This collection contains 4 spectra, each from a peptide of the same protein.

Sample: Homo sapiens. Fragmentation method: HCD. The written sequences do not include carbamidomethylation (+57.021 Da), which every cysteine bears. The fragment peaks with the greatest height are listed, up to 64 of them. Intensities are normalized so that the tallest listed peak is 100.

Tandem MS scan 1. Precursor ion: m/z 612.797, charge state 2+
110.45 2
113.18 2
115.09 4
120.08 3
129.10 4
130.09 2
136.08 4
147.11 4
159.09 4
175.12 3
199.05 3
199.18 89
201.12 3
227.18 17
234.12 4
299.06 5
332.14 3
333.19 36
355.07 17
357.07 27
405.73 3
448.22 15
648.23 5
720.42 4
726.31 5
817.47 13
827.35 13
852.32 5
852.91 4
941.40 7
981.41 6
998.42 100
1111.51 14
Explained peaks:
m/z 147.11: y1
m/z 333.19: y2
m/z 448.22: y3
m/z 726.31: y5
m/z 827.35: y6
m/z 941.40: y7
m/z 998.42: y8
m/z 1111.51: y9
m/z 227.18: b2
m/z 129.10: y1-H2O
m/z 130.09: y1-NH3
m/z 981.41: y8-NH3
m/z 199.18: a2
m/z 136.08: Imm-Y
m/z 159.09: Imm-W
Suggested sequence: IIGNTDYDWK (0.99)

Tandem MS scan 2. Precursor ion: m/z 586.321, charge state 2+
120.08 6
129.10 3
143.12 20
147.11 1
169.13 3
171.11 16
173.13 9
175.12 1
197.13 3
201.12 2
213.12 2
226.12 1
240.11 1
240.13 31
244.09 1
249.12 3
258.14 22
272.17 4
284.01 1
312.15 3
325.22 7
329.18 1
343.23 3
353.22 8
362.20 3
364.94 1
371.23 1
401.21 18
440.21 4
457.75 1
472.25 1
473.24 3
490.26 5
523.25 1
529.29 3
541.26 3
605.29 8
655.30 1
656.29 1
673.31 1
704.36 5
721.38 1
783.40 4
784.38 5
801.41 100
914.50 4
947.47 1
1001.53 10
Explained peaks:
m/z 147.11: y1
m/z 362.20: y3
m/z 490.26: y4
m/z 605.29: y5
m/z 704.36: y6
m/z 801.41: y7
m/z 401.21: y7++
m/z 914.50: y8
m/z 457.75: y8++
m/z 1001.53: y9
m/z 171.11: b2
m/z 258.14: b3
m/z 371.23: b4
m/z 129.10: y1-H2O
m/z 472.25: y4-H2O
m/z 473.24: y4-NH3
m/z 783.40: y7-H2O
m/z 784.38: y7-NH3
m/z 240.13: b3-H2O
m/z 353.22: b4-H2O
m/z 143.12: a2
m/z 343.23: a4
m/z 169.13: internal PV-CO
m/z 173.13: internal IS-CO
m/z 197.13: internal PV
m/z 201.12: internal IS
m/z 244.09: internal DQ
m/z 312.15: internal PVD
m/z 440.21: internal PVDQ
m/z 541.26: internal PVDQT
m/z 655.30: internal PVDQTN
Suggested sequence: GISIPVDQTNK (0.99)

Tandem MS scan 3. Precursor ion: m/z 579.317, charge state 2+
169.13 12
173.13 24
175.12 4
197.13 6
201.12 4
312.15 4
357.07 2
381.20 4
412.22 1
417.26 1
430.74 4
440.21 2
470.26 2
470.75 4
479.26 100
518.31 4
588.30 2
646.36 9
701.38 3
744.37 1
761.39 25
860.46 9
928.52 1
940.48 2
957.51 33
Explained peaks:
m/z 175.12: y1
m/z 417.26: y3
m/z 518.31: y4
m/z 646.36: y5
m/z 761.39: y6
m/z 381.20: y6++
m/z 860.46: y7
m/z 430.74: y7++
m/z 957.51: y8
m/z 479.26: y8++
m/z 201.12: b2
m/z 744.37: y6-NH3
m/z 940.48: y8-NH3
m/z 470.26: y8-H2O++
m/z 470.75: y8-NH3++
m/z 173.13: a2
m/z 169.13: internal PV-CO
m/z 197.13: internal PV
m/z 312.15: internal PVD
m/z 440.21: internal PVDQ
Suggested sequence: SIPVDQTNKR (0.99)

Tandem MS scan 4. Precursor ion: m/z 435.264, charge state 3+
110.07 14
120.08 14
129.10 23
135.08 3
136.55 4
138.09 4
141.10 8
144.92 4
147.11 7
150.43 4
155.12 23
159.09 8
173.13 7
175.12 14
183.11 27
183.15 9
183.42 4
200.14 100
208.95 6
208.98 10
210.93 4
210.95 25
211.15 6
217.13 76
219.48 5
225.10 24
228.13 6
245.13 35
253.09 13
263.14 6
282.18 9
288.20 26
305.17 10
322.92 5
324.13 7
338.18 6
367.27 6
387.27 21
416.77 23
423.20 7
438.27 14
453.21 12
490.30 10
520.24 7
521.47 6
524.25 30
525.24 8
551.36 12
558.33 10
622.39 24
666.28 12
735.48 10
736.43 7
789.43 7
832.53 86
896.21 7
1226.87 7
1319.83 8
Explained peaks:
m/z 147.11: y1
m/z 438.27: y3
m/z 551.36: y4
m/z 622.39: y5
m/z 735.48: y6
m/z 832.53: y7
m/z 416.77: y7++
m/z 490.30: y8++
m/z 228.13: b2
m/z 129.10: y1-H2O
m/z 200.14: a2
m/z 282.18: internal PLA
m/z 558.33: internal PLALY
m/z 120.08: Imm-F
Suggested sequence: NLPFPLALYKK (0.99)

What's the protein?
Probable E3 ubiquitin-protein ligase HERC6 (HERC6, Q8IVU3).

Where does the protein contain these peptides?
NLPFPLALYKK (776-786), GISIPVDQTNK (842-852), SIPVDQTNKR (844-853), IIGNTDYDWK (900-909).

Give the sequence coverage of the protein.
3%, that is 33 of 1022 residues.